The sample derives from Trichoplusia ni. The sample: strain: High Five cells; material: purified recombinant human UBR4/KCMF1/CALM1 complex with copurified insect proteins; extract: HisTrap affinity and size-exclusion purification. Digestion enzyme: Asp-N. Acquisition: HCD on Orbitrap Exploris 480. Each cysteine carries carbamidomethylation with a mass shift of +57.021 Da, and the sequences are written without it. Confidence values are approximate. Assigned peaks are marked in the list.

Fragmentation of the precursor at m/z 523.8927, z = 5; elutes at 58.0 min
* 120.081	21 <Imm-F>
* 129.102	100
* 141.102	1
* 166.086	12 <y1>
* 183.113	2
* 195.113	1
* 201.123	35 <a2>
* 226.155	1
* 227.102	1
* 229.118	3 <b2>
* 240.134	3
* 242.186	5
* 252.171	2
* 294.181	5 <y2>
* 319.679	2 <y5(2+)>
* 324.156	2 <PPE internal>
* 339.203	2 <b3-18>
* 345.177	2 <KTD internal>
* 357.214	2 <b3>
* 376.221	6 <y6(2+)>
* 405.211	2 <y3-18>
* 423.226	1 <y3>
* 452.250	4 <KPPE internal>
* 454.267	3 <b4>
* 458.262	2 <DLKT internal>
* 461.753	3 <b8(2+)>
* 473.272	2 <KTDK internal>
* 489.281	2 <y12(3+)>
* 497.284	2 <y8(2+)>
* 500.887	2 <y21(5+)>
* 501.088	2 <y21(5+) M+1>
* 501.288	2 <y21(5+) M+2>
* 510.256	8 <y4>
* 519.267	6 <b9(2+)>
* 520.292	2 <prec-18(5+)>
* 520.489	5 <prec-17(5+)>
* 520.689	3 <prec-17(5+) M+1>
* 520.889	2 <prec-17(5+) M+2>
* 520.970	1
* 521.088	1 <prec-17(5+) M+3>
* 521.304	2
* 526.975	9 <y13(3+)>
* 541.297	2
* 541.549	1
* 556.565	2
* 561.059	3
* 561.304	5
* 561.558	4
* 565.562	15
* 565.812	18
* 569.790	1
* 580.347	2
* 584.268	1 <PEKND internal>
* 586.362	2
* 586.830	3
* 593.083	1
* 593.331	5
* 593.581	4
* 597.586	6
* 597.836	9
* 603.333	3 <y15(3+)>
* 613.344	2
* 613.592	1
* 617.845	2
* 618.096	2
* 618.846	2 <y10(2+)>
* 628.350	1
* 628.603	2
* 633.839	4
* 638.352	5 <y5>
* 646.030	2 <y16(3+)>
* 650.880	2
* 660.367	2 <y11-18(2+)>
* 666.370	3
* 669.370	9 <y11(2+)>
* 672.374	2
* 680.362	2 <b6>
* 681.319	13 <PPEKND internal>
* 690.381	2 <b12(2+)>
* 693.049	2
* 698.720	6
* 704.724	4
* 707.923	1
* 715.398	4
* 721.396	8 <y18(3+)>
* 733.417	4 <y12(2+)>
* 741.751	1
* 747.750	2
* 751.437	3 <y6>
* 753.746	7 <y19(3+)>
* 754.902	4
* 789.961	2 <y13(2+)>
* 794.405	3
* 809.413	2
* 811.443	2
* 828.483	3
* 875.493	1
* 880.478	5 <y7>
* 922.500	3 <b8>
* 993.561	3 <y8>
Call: DLKPPEKNDLKTDKIEIKSEKF, 0.99
Formula: C117H195N29O38
Monoisotopic mass: 2614.4218 Da
From protein: Uncharacterized protein LOC113496134 (LOC113496134, A0A7E5VRY9)
Position in protein: 850-871